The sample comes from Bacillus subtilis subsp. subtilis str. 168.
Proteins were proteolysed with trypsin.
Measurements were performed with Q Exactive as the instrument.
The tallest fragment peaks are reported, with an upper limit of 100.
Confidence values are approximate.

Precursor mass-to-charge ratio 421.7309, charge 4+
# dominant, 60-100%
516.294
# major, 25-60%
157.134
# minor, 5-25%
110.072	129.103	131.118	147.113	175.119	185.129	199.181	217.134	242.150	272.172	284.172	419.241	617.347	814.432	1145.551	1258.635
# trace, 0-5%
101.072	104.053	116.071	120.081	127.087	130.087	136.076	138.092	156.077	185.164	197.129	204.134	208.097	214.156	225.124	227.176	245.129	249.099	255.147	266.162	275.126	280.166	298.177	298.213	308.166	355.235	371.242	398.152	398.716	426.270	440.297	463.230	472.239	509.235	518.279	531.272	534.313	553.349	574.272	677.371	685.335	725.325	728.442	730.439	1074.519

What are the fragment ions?
147.113 y1+
284.172 y2+
534.313 y4+
677.371 y5+
814.432 y6+
472.239 y7++
1074.519 y8+
1145.551 y9+
1258.635 y10+
185.129 b2+
298.213 b3+
426.270 b4+
129.103 y1-H2O+
130.087 y1-NH3+
266.162 y2-H2O+
398.716 y6-H2O++
463.230 y7-H2O++
685.335 y11-NH3++
157.134 a2+
355.235 int. LLQ
398.152 int. MEH
101.072 imm. Q
104.053 imm. M
110.072 imm. H

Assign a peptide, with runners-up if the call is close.
* ALLQLAMEHE[Methyl]IHHK: 90%

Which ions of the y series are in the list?
y1, y2, y4, y5, y6, y7, y8, y9 and y10.

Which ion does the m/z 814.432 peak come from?
m/z 814.432 is y6+: the last 6 residues (HEIHHK), charge 1+.

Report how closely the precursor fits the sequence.
Calculation gives m/z 421.7304, hence an error of +1.1 ppm.

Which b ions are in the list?
b2, b3 and b4.